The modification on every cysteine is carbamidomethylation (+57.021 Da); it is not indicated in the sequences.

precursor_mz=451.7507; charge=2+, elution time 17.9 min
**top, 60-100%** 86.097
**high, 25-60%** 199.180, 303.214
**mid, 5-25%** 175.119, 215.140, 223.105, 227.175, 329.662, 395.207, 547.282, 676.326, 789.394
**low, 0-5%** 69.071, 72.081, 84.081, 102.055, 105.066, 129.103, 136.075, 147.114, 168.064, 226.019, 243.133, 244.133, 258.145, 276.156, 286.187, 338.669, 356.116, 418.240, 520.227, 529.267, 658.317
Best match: ILEEDKR
Conf.: confident, 99%
Modified residues: none; Formula: C38H67N11O14; Monoisotopic mass: 901.4869 Da; Mass error: -0.1 ppm; Share of listed intensity explained: 88%; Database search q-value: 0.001; Neutral mass: 901.487 Da; Residues whose order the peaks leave open: none
Fragment ions: 86.097 (immonium L/I), 303.214 (y(2)), 199.180 (a(2)), 676.326 (y(5)), 175.119 (y(1)), 227.175 (b(2)), 395.207 (y(6)++), 547.282 (y(4)), 329.662 (y(5)-H2O++), 215.140 (int(LE-CO)), 243.133 (int(LE)), 84.081 (immonium K-NH3), 418.240 (y(3)), 658.317 (y(5)-H2O), 102.055 (immonium E), 286.187 (y(2)-NH3), 338.669 (y(5)++), 529.267 (y(4)-H2O)

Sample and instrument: Species listed for the study: Streptococcus pneumoniae TIGR4 and Streptococcus pneumoniae D39. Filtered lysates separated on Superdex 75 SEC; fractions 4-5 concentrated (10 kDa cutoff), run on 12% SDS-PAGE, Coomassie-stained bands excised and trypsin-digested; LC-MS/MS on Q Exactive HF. Experimental condition: strain: D39; genotype: wild type; material: cell lysate; extract: size-exclusion fractions 4-5, >10 kDa, SDS-PAGE band. The proteins had been digested by trypsin. Which instrument? Q Exactive HF.